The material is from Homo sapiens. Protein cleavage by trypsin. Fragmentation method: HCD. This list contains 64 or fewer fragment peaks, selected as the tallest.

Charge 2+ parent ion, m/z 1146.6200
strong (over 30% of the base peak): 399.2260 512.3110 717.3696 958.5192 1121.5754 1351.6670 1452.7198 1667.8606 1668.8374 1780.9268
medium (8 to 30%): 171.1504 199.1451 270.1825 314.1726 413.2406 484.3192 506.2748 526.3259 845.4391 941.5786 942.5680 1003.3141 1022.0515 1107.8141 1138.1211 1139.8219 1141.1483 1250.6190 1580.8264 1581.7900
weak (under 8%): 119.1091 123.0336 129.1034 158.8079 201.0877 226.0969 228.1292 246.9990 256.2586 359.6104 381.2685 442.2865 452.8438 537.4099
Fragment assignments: 506.2748 [y(4)], 717.3696 [y(6)], 845.4391 [y(7)], 958.5192 [y(8)], 1121.5754 [y(9)], 1250.6190 [y(10)], 1351.6670 [y(11)], 1452.7198 [y(12)], 1580.8264 [y(13)], 1667.8606 [y(14)], 1780.9268 [y(15)], 199.1451 [b(2)], 270.1825 [b(3)], 399.2260 [b(4)], 512.3110 [b(5)], 941.5786 [b(9)], 171.1504 [a(2)], 484.3192 [a(5)], 1138.1211 [precursor-17^2], 201.0877 [int. AE], 314.1726 [int. AEI], 413.2406 [int. VAEI]
Assignment: VVAEILSKTTEYLQPNPAYR
Assignment confidence: almost certain, 99%
Could also be: nothing close
Formula: C104H166N26O32 | Bond coverage: 14 of 19 | From protein: Endophilin-A3 (SH3GL3, Q99963) | Protein's organism: Homo sapiens | Observed mass: 2291.225 Da | Residues whose order the peaks leave open: P15-N16, P17-R20